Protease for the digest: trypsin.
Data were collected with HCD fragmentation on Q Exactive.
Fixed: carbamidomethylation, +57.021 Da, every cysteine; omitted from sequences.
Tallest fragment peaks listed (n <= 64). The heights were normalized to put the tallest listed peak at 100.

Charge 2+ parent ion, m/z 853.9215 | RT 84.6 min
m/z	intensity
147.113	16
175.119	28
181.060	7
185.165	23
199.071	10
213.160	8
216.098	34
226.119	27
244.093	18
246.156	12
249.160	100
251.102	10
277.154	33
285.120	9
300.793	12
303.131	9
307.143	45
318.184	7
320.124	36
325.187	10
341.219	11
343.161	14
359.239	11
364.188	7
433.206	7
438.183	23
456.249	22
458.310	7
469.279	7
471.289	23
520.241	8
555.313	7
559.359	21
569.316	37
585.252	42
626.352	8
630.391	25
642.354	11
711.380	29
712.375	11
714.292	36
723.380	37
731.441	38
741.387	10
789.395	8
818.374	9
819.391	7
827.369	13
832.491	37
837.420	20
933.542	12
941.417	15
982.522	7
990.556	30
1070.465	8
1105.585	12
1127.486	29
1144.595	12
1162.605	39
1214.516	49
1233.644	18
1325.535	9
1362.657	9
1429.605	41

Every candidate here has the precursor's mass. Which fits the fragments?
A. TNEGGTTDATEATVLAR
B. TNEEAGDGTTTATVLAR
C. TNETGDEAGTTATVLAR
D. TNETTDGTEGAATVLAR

TNEEAGDGTTTATVLAR, listed as B. How many b and y ions does each candidate match? 7 for A, 14 for B, 9 for C and 7 for D.

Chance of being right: 90%
Peak identities: 1162.605 [y12+], 731.441 [y7+], 832.491 [y8+], 216.098 [b2+], 990.556 [y10+], 175.119 [y1+], 630.391 [y6+], 559.359 [y5+], 1233.644 [y13+], 244.093 [internal-AGD], 933.542 [y9+], 1144.595 [y12-H2O+], 246.156 [y2+], 1105.585 [y11+], 359.239 [y3+], 199.071 [b2-NH3+], 458.310 [y4+]